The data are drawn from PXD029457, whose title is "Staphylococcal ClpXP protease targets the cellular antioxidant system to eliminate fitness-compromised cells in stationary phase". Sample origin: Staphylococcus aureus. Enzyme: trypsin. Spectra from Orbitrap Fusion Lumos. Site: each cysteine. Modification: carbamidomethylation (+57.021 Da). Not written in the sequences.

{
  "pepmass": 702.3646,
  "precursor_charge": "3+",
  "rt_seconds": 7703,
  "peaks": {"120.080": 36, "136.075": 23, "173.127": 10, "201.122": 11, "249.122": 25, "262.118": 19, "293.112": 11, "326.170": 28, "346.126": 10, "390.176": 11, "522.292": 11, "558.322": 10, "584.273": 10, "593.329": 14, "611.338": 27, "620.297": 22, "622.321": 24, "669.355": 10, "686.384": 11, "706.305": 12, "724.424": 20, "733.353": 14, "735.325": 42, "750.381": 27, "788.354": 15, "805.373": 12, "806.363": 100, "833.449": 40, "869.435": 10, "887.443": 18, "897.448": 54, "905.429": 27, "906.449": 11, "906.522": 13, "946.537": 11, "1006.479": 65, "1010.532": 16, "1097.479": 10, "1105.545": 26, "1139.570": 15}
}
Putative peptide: EFPIDITAIVTVADNGGSTGK
How sure: good
Chemical formula: C92H149N23O33 | Precursor error: +1.5 ppm | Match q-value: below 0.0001 | Order taken from the database: E1-A8, N15-K21
Fragment ions:
120.080  Imm-F
173.127  VT-28 internal
201.122  VT internal
249.122  a2
326.170  PID internal
584.273  b5-18
611.338  PIDITA internal
620.297  y7
735.325  y8
788.354  y9-18
806.363  y9
869.435  b8-18
887.443  b8
905.429  y10
1006.479  y11
1105.545  y12
Likely interfering peptide: FNVSEEVYEIFQNTM[Oxidation]LK, 3+, precursor 703.01. Ions: b2 262.118, y5 622.321, b6 706.305, y6 750.381, b7 805.373, y7 897.448, y8 1010.532, b9 1097.479, y9 1139.570